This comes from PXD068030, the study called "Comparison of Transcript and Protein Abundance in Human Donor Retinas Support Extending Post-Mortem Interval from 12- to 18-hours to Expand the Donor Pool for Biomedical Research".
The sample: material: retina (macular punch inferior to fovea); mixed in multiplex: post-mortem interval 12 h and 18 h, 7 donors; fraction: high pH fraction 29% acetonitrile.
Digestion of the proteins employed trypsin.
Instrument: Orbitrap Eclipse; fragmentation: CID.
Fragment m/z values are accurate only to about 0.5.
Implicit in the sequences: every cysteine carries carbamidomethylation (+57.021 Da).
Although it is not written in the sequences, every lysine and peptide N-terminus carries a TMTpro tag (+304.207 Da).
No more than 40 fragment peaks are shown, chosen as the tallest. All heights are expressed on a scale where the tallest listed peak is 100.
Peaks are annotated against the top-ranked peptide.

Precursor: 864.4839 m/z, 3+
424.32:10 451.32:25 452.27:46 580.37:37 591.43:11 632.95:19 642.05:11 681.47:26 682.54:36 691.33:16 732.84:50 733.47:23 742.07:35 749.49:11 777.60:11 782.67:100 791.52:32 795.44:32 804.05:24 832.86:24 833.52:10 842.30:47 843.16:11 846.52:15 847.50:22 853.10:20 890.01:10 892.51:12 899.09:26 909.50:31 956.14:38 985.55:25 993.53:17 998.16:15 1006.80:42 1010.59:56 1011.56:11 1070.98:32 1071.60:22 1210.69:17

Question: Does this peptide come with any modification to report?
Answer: None.

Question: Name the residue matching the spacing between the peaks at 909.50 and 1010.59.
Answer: The difference is 101.09, which corresponds to threonine (T), residue mass 101.05.

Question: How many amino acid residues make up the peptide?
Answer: It has 18 residues.

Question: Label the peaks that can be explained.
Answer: y(1) 451.32, y(2) 580.37, y(3) 681.47, y(4) 795.44, y(5) 909.50, y(6) 1010.59, y(8) 1210.69, y(12)(2+) 804.05, b(1) 452.27, b(6) 985.55, b(8)(2+) 591.43, b(9)(2+) 642.05, b(10)(2+) 691.33, b(11)(2+) 742.07, b(12)(2+) 791.52, b(13)(2+) 842.30, b(14)(2+) 899.09, b(15)(2+) 956.14, b(16)(2+) 1006.80, y(5)-NH3 892.51, b(9)-H2O(2+) 632.95, b(10)-H2O(2+) 682.54, b(12)-H2O(2+) 782.67, b(14)-H2O(2+) 890.01, a(1) 424.32, b(17)(2+) or y(17)(2+) 1070.98, y(6) iso1 1011.56

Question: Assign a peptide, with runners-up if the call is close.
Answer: FHGEPIPVTVTVTNNTEK (0.99)

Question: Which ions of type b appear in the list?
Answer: b1, b6, b8, b9, b10, b11, b12, b13, b14, b15 and b16.

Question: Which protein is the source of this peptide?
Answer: S-arrestin (SAG, P10523), residues 219 to 236.

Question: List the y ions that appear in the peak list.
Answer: y1, y2, y3, y4, y5, y6, y8 and y12.